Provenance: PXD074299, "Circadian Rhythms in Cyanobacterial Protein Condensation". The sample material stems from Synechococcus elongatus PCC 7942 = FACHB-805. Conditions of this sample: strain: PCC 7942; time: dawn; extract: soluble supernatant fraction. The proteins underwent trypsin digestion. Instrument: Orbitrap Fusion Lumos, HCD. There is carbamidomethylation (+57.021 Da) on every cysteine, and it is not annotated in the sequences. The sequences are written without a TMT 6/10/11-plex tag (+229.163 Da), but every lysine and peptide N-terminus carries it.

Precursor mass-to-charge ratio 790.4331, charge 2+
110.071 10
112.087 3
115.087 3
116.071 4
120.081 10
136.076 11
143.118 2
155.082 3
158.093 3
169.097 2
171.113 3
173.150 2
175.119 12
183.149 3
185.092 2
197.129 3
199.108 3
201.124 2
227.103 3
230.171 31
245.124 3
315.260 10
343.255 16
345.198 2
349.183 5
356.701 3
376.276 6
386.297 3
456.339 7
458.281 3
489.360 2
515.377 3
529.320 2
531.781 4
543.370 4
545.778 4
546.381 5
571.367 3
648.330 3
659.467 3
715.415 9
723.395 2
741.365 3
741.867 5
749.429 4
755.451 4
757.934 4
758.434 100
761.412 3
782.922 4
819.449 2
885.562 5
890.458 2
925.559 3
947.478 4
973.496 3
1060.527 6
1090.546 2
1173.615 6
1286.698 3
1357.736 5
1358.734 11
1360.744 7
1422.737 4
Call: LLSM[+15.9949]EIGIESSR (99%)
Theoretical neutral mass: 1578.8490 Da
Error: +1.7 ppm
Bond coverage: 8 of 11
Order taken from the database: G7-E9
Explained peaks: p-CH4SO²⁺ 758.43, whole tag 230.17, b1 343.26, y1 175.12, a1 315.26, b2 456.34, y10-CH4SO 1060.53, y11-CH4SO 1173.62, y3 349.18, b5-CH4SO 755.45, b3 543.37, b7-CH4SO 925.56, y7 761.41, y6 648.33, a3 515.38, immonium R-NH3 112.09, y9-CH4SO 973.50, y1-NH3 158.09, y2-NH3 245.12, y8 890.46, b5 819.45